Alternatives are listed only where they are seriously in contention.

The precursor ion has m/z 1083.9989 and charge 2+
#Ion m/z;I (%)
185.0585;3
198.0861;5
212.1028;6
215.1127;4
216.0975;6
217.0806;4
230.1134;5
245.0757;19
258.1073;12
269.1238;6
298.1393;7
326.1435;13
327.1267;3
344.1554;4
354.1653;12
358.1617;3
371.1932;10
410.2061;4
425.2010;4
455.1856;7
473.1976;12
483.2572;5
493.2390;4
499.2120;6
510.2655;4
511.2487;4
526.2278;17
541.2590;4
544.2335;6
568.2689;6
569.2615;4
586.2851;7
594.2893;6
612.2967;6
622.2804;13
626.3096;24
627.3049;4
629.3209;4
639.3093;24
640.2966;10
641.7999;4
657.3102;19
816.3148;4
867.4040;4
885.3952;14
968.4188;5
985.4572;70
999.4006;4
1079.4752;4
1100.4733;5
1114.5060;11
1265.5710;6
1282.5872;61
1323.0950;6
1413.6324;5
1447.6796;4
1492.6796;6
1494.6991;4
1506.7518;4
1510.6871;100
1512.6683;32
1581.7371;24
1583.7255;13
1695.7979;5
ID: GGTQELAPMPAEPFDNTTYK
ID confidence: secure, 99%
Lower-ranked matches: nothing close
Modified residues: none
Calculated monoisotopic mass: 2165.9939 Da
Error: -4.9 ppm
Neutral mass: 2165.983 Da
Residues the ladder does not order: G1-T3, P10-A11, P13-D15, N16-K20
What each peak is: y5+ = 626.3096, y8+ = 985.4572, y9+ = 1114.5060, y11+ = 1282.5872, y11++ = 641.7999, y12+ = 1413.6324, y13+ = 1510.6871, y14+ = 1581.7371, b3+ = 216.0975, b4+ = 344.1554, b5+ = 473.1976, b6+ = 586.2851, b7+ = 657.3102, y8-NH3+ = 968.4188, y11-NH3+ = 1265.5710, y13-H2O+ = 1492.6796, b3-H2O+ = 198.0861, b4-H2O+ = 326.1435, b4-NH3+ = 327.1267, b5-H2O+ = 455.1856, b6-H2O+ = 568.2689, b6-NH3+ = 569.2615, b7-H2O+ = 639.3093, b7-NH3+ = 640.2966, b9-H2O+ = 867.4040, a7+ = 629.3209, internal-TQ-H2O = 212.1028, internal-TQ = 230.1134, internal-QE = 258.1073, internal-PAE = 298.1393, internal-QEL = 371.1932, internal-PMPAE = 526.2278

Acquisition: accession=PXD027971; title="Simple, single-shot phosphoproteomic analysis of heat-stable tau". The study covers Macaca mulatta and Rattus norvegicus. The sample: material: dorsolateral prefrontal cortex; time: 28.6 years of age; age group: aged; extract: heat-stable fraction, total lysate (unenriched). Cleaved with trypsin. Instrument: Q Exactive.